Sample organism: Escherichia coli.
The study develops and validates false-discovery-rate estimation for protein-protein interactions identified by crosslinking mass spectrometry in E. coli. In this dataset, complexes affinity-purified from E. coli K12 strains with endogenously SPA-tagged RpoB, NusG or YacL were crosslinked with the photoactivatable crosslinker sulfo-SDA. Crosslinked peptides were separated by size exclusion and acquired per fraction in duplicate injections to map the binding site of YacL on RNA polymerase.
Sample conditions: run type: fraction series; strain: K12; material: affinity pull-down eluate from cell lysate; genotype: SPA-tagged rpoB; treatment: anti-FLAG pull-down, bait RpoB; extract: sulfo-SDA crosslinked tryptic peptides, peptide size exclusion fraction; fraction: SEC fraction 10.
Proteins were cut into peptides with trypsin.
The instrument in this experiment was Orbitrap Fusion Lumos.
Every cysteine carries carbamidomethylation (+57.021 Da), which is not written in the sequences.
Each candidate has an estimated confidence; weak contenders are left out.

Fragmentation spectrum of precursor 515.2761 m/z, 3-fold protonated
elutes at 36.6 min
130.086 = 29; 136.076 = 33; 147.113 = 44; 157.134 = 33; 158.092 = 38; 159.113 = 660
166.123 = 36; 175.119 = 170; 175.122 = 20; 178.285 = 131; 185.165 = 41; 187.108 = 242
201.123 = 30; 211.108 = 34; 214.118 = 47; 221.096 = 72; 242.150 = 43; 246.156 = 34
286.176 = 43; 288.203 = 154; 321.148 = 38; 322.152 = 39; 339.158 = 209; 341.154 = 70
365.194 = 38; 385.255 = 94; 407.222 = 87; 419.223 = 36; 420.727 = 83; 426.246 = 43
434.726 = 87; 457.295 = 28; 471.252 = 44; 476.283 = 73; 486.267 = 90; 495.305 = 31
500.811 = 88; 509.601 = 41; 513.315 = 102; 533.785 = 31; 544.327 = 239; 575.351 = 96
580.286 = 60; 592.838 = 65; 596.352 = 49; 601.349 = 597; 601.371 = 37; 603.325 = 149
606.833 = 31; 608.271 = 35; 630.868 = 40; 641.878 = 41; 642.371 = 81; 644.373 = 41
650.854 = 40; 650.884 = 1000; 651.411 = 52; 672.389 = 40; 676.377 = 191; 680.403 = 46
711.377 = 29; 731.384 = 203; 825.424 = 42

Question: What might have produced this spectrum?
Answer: RAFLDAGHYQPLR
Certainty: near certain, 99%

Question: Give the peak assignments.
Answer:
ion	m/z
b(7)	731.384
y(5)	676.377
y(1)	175.119
y(2)	288.203
b(5)	603.325
y(4)	513.315
y(3)	385.255
b(8)^2	434.726
y(6)^2	407.222
b(10)^2	580.286
y(8)^2	471.252
parent-NH3^3	509.601
y(1)-NH3	158.092
imm. Y	136.076
y(4)-H2O	495.305

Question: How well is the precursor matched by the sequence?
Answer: The computed m/z is 515.2758; the error is therefore +0.6 ppm.

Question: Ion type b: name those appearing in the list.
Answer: b5, b7, b8 and b10.

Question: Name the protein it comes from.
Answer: 23S rRNA (guanine(745)-N(1))-methyltransferase (rlmA, P36999), residues 59 to 71.